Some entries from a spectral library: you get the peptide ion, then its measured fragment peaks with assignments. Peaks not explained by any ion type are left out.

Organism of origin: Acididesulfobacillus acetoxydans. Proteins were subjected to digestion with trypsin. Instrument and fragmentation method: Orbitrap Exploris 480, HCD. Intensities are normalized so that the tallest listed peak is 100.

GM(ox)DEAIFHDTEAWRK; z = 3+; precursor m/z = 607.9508
102.055 17 immonium E
110.072 43 immonium H
120.082 13 immonium F
129.103 68 y_1-H2O
141.066 34 b_2-CH4SO
205.066 28 b_2
256.095 15 b_3-CH4SO
316.114 40 internal DEA
320.092 15 b_3
521.756 48 y_8^2
560.335 14 y_4
586.615 33 precursor-CH4SO^3
586.950 44 precursor-CH4SO^3 iso1
595.295 56 y_9^2
651.837 34 y_10^2
687.355 48 y_11^2
687.855 48 y_11^2 iso1
742.877 12 y_12-H2O^2
743.375 19 y_12-NH3^2
751.879 25 y_12^2
752.382 27 y_12^2 iso1
790.427 33 y_6
800.889 13 y_13-NH3^2
809.388 100 y_13^2
905.449 53 y_7
1042.508 36 y_8
1189.595 29 y_9
P(correct): 0.99

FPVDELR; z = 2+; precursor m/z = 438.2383
112.088 7 immonium R-NH3
120.082 95 immonium F
169.134 33 internal PV-CO
175.120 42 y_1
197.130 20 internal PV
217.135 14 a_2
245.131 9 b_2
288.206 18 y_2
364.702 100 y_6^2
417.247 17 y_3
532.276 85 y_4
631.344 90 y_5
728.396 62 y_6
P(correct): 0.99

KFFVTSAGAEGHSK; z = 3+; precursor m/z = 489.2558
102.055 17 immonium E
110.071 21 immonium H
120.082 23 immonium F
129.103 100 y_1-H2O
130.087 11 y_1-NH3
147.113 22 y_1
234.145 12 y_2
343.166 16 y_7^2
423.237 9 b_3
428.233 10 y_4
522.303 17 b_4
557.266 33 y_5
605.337 13 b_5-H2O
685.326 61 y_7
692.366 12 b_6-H2O
710.384 14 b_6
756.358 13 y_8
P(correct): 0.99